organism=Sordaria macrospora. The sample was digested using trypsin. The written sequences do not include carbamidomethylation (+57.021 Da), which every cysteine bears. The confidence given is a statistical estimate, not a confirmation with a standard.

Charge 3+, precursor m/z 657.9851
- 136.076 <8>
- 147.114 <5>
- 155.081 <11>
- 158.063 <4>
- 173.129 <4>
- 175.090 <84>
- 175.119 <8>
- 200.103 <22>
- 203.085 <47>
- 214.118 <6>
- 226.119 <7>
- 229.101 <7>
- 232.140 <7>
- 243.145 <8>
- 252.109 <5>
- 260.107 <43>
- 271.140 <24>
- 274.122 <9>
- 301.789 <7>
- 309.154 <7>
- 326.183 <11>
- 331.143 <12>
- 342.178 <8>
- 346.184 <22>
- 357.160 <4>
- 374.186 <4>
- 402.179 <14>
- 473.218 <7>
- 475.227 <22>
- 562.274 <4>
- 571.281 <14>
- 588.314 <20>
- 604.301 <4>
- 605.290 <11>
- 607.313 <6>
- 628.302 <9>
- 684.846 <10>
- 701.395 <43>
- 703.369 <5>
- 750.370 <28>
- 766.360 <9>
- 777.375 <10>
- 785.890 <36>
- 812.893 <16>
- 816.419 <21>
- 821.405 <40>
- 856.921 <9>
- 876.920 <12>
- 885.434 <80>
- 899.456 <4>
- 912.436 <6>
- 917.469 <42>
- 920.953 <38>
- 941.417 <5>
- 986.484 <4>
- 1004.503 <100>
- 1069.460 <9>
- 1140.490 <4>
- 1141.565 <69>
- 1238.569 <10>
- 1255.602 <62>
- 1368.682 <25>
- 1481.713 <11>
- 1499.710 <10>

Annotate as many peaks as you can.
175.119,y1 +R
232.140,y2 +G
346.184,y3 +N
475.227,y4 +E
588.314,y5 +L
701.395,y6 +L
816.419,y7 +D
917.469,y8 +T
1004.503,y9 +S
1141.565,y10 +H
571.281,y10++
1255.602,y11 +N
628.302,y11++
1368.682,y12 +L
684.846,y12++
1499.710,y13 +M
750.370,y13++
785.890,y14++ +A
821.405,y15++ +A
856.921,y16++ +A
885.434,y17++ +G
920.953,y18++ +A
203.085,b2 +MA
260.107,b3 +G
331.143,b4 +A
402.179,b5 +A
473.218,b6 +A
899.456,y8-H2O
986.484,y9-H2O
562.274,y10-H2O++
1238.569,y11-NH3
1481.713,y13-H2O
777.375,y14-NH3++
812.893,y15-NH3++
876.920,y17-NH3++
912.436,y18-NH3++
175.090,a2
374.186,a5
200.103,internal AGA
214.118,internal AAA
252.109,internal NH
271.140,internal AGAA
274.122,internal AAM

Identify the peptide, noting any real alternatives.
MAGAAAMLNHSTDLLENGR
Est. probability: 0.99

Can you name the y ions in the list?
y1, y2, y3, y4, y5, y6, y7, y8, y9, y10, y11, y12, y13, y14, y15, y16, y17 and y18.